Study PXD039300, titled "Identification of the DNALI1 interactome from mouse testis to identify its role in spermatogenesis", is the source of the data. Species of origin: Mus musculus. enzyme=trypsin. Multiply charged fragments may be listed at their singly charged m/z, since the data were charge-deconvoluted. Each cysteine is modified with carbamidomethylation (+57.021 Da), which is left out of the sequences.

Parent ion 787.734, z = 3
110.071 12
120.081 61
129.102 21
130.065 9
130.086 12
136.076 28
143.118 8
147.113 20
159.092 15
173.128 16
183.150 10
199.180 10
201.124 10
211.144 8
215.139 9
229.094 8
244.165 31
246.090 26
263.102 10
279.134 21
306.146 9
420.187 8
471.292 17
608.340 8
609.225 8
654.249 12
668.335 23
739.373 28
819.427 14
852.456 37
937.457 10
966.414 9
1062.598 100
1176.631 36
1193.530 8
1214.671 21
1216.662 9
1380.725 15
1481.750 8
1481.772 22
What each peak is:
mz,ion
147.113,y1
244.165,y2
668.335,y6
739.373,y7
852.456,y8
1062.598,y10
1176.631,y11
1380.725,y13
1481.772,y14
263.102,b2
654.249,b5
129.102,y1-H2O
130.086,y1-NH3
183.150,PI-CO internal
211.144,PI internal
215.139,IT internal
229.094,NN internal
306.146,TGF internal
420.187,TGFN internal
110.071,imm H
120.081,imm F
136.076,imm Y
What it could be:
1) FDNNYLITGFNPILAHASEPK - 99%
Formula: C109H161N27O32; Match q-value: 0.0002; Organism: Mus musculus; Observed mass: 2360.180 Da; Order not fixed by the main ion series: F1-D2, N3-Y5, G9-F10, P12-I13, H16-E19